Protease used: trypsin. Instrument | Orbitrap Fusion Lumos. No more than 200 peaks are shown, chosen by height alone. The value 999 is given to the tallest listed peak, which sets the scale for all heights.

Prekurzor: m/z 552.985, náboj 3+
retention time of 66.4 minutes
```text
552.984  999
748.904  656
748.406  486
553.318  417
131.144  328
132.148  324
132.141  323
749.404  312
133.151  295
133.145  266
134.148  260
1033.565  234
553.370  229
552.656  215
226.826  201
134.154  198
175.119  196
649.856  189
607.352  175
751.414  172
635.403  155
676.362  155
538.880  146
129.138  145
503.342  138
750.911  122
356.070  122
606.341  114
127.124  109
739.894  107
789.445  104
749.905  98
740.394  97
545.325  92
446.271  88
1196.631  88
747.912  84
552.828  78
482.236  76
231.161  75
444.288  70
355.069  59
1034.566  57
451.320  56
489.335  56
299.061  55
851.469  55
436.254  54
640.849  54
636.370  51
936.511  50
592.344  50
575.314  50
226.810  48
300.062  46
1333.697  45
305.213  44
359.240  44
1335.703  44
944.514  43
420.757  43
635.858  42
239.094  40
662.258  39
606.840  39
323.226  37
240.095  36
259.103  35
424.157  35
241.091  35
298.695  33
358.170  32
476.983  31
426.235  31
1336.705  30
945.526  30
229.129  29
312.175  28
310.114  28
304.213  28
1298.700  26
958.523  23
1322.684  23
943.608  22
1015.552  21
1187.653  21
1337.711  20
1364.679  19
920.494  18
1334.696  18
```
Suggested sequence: [TMTpro]-RYPFLTESLAR (prob. 99%)
Modified residues: a TMTpro tag on the N-terminus; Elemental formula: C70[13C]7H122N18[15N]2O20; Theoretical neutral mass: 1655.9320 Da; Share of listed intensity explained: 53%; Bonds covered: 9 of 10; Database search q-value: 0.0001; Residues whose order the peaks leave open: L9-A10
What each peak is:
tag reporter 127.12
tag reporter 129.14
tag reporter 131.14
tag reporter 132.14
tag reporter 132.15
tag reporter 133.15
tag reporter 133.15
tag reporter 134.15
tag reporter 134.15
y1 175.12
y2-NH3 229.13
b1(2+) 231.16
tag ion 305.21
y3 359.24
b4-NH3(2+) 426.24
y4 446.27
parent(3+) 552.98
parent(3+) 13C 553.32
y5 575.31
b7(2+) 606.34
b7(2+) 13C 606.84
b2-NH3 607.35
b8-H2O(2+) 640.85
b8(2+) 649.86
y6 676.36
y7 789.45
b4-NH3 851.47
y8 936.51
y9-H2O 1015.55
y9 1033.57
y9 13C 1034.57
y10 1196.63
b8 1298.70